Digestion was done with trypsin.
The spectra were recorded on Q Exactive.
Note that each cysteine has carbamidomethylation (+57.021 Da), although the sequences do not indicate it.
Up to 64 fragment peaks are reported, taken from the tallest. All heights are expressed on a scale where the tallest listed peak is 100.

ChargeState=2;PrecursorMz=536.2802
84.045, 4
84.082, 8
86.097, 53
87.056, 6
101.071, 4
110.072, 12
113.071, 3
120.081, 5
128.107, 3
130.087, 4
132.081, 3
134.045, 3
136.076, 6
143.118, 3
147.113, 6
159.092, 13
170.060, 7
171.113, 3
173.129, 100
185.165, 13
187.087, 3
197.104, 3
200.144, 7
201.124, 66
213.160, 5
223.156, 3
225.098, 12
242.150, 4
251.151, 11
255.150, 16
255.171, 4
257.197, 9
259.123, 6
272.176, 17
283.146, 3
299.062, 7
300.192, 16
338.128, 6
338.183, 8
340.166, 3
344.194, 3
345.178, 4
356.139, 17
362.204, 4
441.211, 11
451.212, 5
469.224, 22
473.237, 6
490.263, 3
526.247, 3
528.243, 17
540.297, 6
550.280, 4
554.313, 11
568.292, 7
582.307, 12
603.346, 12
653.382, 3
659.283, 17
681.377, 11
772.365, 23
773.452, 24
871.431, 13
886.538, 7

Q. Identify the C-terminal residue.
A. Aspartate, i.e. D.

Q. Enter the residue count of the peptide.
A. Its length is 10 residues.

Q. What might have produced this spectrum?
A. SLVLMSHLGD (secure)

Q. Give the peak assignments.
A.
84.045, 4 ?
84.082, 8 ?
86.097, 53 imm L/I
87.056, 6 ?
101.071, 4 ?
110.072, 12 imm H
113.071, 3 ?
120.081, 5 ?
128.107, 3 ?
130.087, 4 ?
132.081, 3 ?
134.045, 3 y1
136.076, 6 ?
143.118, 3 int(LG-CO)
147.113, 6 ?
159.092, 13 ?
170.060, 7 ?
171.113, 3 int(LG)
173.129, 100 a2
185.165, 13 int(LV-CO)
187.087, 3 ?
197.104, 3 int(SH-CO)
200.144, 7 ?
201.124, 66 b2
213.160, 5 int(LV)
223.156, 3 int(HL-CO)
225.098, 12 int(SH)
242.150, 4 ?
251.151, 11 int(HL)
255.150, 16 ?
255.171, 4 ?
257.197, 9 ?
259.123, 6 ?
272.176, 17 ?
283.146, 3 ?
299.062, 7 ?
300.192, 16 b3
338.128, 6 int(MSH-H2O)
338.183, 8 int(SHL)
340.166, 3 ?
344.194, 3 ?
345.178, 4 ?
356.139, 17 int(MSH)
362.204, 4 ?
441.211, 11 y4
451.212, 5 ?
469.224, 22 int(LMSH)
473.237, 6 ?
490.263, 3 ?
526.247, 3 ?
528.243, 17 y5
540.297, 6 ?
550.280, 4 ?
554.313, 11 ?
568.292, 7 ?
582.307, 12 ?
603.346, 12 ?
653.382, 3 ?
659.283, 17 y6
681.377, 11 ?
772.365, 23 y7
773.452, 24 ?
871.431, 13 y8
886.538, 7 ?

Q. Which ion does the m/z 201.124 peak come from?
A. You are looking at b2 at m/z 201.124, which corresponds to the first 2 residues (SL), charge 1+.

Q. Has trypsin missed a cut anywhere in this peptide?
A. None present.